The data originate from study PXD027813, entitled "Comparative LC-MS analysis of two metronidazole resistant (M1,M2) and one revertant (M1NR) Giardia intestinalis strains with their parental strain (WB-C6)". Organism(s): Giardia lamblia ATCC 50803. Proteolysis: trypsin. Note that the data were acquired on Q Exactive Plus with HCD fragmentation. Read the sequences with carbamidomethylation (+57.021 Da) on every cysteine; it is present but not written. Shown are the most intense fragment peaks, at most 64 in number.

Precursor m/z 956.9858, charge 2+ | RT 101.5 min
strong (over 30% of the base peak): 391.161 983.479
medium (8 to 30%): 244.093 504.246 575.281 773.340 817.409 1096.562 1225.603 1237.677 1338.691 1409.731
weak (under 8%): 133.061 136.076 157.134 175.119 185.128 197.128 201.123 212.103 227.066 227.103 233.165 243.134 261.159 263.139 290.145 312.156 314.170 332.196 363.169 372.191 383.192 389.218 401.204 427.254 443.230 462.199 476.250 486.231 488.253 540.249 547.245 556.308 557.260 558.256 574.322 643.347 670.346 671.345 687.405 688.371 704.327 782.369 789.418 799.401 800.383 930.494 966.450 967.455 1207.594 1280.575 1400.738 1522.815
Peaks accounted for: y1 +R 175.119 | y2 +D 290.145 | y4 +QE 547.245 | y6 +PE 773.340 | y8 +PL 983.479 | y9 +I 1096.562 | y10 +E 1225.603 | y11 +L 1338.691 | y12 +A 1409.731 | y13 +I 1522.815 | b2 +DQ 244.093 | b3 +F 391.161 | b4 +I 504.246 | b5 +A 575.281 | b6 +L 688.371 | b7 +E 817.409 | b8 +I 930.494 | b11 +PLP 1237.677 | y8-NH3 966.450 | y10-H2O 1207.594 | b2-NH3 227.066 | b4-H2O 486.231 | b5-NH3 558.256 | b6-NH3 671.345 | b7-H2O 799.401 | b7-NH3 800.383 | a3 363.169 | a4 476.250 | a7 789.418 | int IA-CO 157.134 | int IA 185.128 | int PE 227.103 | int FI-CO 233.165 | int LE 243.134 | int FI 261.159 | int ALE 314.170 | int FIA 332.196 | int QFI 389.218 | int IALE 427.254
Proposed peptide: DQFIALEIPLPEQEDR - almost certain, 99%
Modified residues: none | Elemental formula: C85H133N21O29 | Theoretical neutral mass: 1911.9578 Da | Error: -0.4 ppm | Intensity explained: 87% | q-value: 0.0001 | Protein match: V-type proton ATPase subunit a (GL50803_0018470, A8BGB4) | Protein positions: 72-87 | Neutral mass: 1911.957 Da | Order not shown by the fragments: D1-Q2, P9-L10, Q13-E14